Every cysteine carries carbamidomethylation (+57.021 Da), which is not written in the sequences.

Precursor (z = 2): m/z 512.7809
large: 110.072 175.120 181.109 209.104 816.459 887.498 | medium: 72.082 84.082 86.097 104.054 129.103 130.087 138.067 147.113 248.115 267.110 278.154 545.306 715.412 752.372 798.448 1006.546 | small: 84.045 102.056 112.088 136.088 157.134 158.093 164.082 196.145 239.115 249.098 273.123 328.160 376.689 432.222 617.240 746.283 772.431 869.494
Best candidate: HATGILAADR 0.99
Molecular formula: C43H73N15O14
Monoisotopic mass: 1023.5461 Da
Precursor error: +1.1 ppm
Intensity explained: 71%
Cleavages seen: 6 of 9
From protein: Phenolphthiocerol synthesis polyketide synthase type I Pks15/1 (SRIMR7_01755, A0ABY3YSW9)
Location: 3061-3070
Species: Streptomyces rimosus
Measured neutral mass: 1023.547 Da
Peak labels: 86.097 is L/I immonium, 110.072 is H immonium, 112.088 is R-NH3 immonium, 158.093 is y1-NH3+, 175.120 is y1+, 181.109 is a2+, 209.104 is b2+, 273.123 is y2-NH3+, 432.222 is y4+, 545.306 is y5+, 715.412 is y7+, 798.448 is y8-H2O+, 816.459 is y8+, 869.494 is y9-H2O+, 887.498 is y9+

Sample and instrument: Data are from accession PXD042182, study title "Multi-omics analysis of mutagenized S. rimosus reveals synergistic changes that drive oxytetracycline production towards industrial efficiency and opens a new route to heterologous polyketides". The origin of the sample is Streptomyces rimosus subsp. rimosus. Sample conditions: material: cells. The proteins were cleaved with trypsin. Analysis was carried out on Q Exactive HF. Fragment peaks have been charge-reduced to 1+ wherever their charge could be determined.